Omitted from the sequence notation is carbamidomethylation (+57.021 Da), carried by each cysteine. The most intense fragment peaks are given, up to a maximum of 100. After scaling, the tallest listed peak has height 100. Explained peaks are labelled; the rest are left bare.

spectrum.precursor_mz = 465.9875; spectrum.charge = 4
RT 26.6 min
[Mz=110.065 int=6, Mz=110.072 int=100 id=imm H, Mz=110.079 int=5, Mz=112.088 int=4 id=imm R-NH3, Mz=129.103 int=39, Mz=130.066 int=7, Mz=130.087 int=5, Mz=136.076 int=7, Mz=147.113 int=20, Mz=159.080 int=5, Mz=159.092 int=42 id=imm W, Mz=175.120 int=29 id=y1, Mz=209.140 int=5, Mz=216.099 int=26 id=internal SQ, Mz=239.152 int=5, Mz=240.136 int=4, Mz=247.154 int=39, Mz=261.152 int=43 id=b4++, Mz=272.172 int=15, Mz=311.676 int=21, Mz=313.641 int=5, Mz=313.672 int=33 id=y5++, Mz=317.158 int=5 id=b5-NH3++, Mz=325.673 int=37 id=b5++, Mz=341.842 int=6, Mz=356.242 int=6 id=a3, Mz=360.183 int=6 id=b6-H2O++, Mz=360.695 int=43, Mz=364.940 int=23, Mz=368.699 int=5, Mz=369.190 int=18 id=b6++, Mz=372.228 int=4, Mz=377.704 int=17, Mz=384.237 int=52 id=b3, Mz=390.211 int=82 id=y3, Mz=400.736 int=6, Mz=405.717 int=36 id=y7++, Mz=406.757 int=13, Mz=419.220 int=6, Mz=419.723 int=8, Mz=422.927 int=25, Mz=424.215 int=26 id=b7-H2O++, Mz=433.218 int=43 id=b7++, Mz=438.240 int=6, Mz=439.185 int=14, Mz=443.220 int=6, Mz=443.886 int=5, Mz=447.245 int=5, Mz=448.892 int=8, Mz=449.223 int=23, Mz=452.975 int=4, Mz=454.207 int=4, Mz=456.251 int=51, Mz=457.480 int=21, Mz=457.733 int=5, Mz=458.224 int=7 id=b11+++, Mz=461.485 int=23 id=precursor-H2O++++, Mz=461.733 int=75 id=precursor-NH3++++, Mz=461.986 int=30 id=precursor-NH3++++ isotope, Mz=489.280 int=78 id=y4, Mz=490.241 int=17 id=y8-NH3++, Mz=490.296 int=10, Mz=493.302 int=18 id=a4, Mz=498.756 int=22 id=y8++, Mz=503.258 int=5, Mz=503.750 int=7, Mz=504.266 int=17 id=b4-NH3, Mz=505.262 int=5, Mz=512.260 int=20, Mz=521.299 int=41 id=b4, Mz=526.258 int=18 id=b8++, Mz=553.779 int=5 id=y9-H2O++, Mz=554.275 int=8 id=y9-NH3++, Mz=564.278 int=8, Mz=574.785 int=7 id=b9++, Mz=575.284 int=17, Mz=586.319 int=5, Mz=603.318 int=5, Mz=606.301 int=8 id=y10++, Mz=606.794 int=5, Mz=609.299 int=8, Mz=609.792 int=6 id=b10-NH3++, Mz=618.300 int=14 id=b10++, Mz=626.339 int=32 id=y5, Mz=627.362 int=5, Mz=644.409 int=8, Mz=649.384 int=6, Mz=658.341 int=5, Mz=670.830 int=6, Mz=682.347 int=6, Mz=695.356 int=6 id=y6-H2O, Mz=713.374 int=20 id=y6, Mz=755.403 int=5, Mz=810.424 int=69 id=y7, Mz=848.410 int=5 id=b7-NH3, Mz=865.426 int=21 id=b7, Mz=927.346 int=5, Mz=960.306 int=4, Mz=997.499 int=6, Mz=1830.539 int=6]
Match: RINHESQWPSHVSQR
Certainty: very strong, 99%
PTMs: none; Molecular formula: C79H121N29O24; Calculated mass: 1859.9139 Da; Explained intensity: 63%; Protein's organism: Homo sapiens; Observed mass: 1859.921 Da; Order taken from the database: R1-N3, S13-Q14

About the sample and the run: The biological material was derived from Homo sapiens. Note that fragmentation was by HCD.